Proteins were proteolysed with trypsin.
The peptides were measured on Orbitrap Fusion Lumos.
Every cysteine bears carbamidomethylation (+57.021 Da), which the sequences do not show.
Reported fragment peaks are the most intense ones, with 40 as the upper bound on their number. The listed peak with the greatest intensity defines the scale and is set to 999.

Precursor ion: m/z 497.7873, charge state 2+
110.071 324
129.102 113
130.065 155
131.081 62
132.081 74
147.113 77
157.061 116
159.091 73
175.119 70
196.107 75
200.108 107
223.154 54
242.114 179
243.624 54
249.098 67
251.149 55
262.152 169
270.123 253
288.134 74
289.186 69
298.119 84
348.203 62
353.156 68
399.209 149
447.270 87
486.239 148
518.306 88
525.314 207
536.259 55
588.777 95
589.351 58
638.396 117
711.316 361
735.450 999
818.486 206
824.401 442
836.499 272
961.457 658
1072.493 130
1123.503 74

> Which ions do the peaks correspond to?
147.113 y1+, 289.186 y3+, 525.314 y5+, 638.396 y6+, 735.450 y7+, 836.499 y8+, 129.102 y1-H2O+, 818.486 y8-H2O+, 242.114 b3-H2O+, 131.081 a2+, 348.203 internal PLH, 447.270 internal PLHV, 518.306 internal PLHVA, 110.071 H immonium

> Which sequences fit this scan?
1) GTTPLHVAAK - confident, 99%